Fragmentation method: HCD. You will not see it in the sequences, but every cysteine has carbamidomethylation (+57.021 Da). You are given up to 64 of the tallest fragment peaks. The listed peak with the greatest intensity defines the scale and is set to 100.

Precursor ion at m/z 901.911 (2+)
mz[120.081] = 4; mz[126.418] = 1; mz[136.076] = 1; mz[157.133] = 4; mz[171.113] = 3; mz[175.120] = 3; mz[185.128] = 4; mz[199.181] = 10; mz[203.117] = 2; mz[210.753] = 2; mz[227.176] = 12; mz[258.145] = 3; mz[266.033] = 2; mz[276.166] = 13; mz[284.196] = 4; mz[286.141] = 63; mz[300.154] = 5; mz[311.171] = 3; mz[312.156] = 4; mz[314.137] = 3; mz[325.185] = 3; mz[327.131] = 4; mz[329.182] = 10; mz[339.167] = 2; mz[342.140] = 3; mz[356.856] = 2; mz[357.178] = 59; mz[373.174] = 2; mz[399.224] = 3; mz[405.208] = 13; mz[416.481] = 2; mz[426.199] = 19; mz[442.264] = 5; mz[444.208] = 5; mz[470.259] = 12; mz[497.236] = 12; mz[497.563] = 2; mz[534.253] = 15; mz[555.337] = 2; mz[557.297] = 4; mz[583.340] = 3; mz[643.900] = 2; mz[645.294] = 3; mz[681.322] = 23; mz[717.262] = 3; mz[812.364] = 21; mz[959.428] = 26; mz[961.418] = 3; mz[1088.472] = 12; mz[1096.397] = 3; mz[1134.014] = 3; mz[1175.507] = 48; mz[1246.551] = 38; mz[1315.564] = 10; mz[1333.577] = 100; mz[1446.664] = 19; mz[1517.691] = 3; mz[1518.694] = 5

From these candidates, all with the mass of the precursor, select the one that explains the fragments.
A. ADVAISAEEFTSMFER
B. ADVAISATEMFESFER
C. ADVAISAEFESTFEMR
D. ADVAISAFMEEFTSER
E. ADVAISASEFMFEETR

Result: E, ADVAISASEFMFEETR.

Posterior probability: 0.99
Peak identities: imm. F = 120.081 | internal AI-28 = 157.133 | internal VA = 171.113 | y1 = 175.120 | internal AI = 185.128 | a3 = 258.145 | y2 = 276.166 | internal VAI = 284.196 | b3 = 286.141 | a4 = 329.182 | b4-18 = 339.167 | b4 = 357.178 | internal DVAI = 399.224 | y3 = 405.208 | a5 = 442.264 | b5 = 470.259 | y4 = 534.253 | b6 = 557.297 | y5 = 681.322 | y6 = 812.364 | y7 = 959.428 | y8 = 1088.472 | y9 = 1175.507 | y10 = 1246.551 | y11-18 = 1315.564 | y11 = 1333.577 | y12 = 1446.664 | y13 = 1517.691 | y13 isotope = 1518.694